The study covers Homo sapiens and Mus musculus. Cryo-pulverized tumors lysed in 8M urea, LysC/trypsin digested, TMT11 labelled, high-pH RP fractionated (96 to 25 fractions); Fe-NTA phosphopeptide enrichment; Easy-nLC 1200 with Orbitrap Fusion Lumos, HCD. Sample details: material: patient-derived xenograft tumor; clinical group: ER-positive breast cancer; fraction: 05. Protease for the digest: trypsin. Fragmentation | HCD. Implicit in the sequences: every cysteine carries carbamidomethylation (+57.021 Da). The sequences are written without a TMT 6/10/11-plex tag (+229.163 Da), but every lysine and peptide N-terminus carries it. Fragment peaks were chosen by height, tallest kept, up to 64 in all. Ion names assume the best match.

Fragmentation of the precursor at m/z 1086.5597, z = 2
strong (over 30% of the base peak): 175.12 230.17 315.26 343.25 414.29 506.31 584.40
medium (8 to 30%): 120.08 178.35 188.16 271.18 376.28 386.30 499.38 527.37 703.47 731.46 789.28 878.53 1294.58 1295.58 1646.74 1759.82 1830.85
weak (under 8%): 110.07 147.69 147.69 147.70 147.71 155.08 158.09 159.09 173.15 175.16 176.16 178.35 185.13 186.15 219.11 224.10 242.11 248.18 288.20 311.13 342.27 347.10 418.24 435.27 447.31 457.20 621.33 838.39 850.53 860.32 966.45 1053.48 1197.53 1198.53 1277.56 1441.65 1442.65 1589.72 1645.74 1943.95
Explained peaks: 175.12 [y1]; 288.20 [y2]; 435.27 [y3]; 506.31 [y4]; 621.33 [y5]; 838.39 [y7]; 966.45 [y8]; 1053.48 [y9]; 1197.53 [y11]; 1294.58 [y12]; 1441.65 [y13]; 1645.74 [y15]; 343.25 [b1]; 414.29 [b2]; 527.37 [b3]; 584.40 [b4]; 731.46 [b5]; 878.53 [b6]; 158.09 [y1-NH3]; 271.18 [y2-NH3]; 418.24 [y3-NH3]; 1277.56 [y12-NH3]; 315.26 [a1]; 386.30 [a2]; 499.38 [a3]; 703.47 [a5]; 850.53 [a6]; 155.08 [PG internal]; 185.13 [AI internal]; 219.11 [AF internal]; 224.10 [PGS-H2O internal]; 242.11 [PGS internal]; 347.10 [CDA internal]; 457.20 [PGSSQ internal]; 120.08 [imm F]; 230.17 [whole tag]; 1198.53 [y11+i]
What it could be:
* LAIGFFPGSSQGCDAFLR - very strong
Modifications: only the fixed ones | Molecular formula: C96[13C]4H151N24[15N]O27S | Monoisotopic mass: 2171.1037 Da | Error: +0.6 ppm | Share of listed intensity explained: 79% | Bonds covered: 15 of 17 | Measured neutral mass: 2171.105 Da